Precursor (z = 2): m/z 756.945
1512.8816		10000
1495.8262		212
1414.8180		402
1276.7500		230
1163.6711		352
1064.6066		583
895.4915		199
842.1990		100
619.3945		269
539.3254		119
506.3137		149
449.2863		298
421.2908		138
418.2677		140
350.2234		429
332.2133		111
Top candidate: VHLVGIDIFTGK[hydroxyisobutyryl]K (fairly confident, 85%); alternatively none of these (doubtful, 15%)
Modifications: hydroxyisobutyrylation on K12
Chemical formula: C71H117N17O19
Theoretical neutral mass: 1511.8712 Da
Explained intensity: 92%
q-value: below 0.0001
Observed mass: 1511.875 Da
Residues the ladder does not order: V1-H2, D7-T10, G11-K13
Peak labels:
m/z 332.2133: b3-H2O+
m/z 350.2234: b3+
m/z 418.2677: y3+
m/z 421.2908: a4+
m/z 449.2863: b4+
m/z 506.3137: b5+
m/z 619.3945: b6+
m/z 1064.6066: y9+
m/z 1163.6711: y10+
m/z 1276.7500: y11+
m/z 1512.8816: prec+

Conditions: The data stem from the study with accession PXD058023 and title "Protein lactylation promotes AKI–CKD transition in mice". Source species: Mus musculus. Sample conditions: material: kidney. enzyme=trypsin. Data acquired on timsTOF Pro. The software merged each recognised isotope cluster into one peak at charge 1.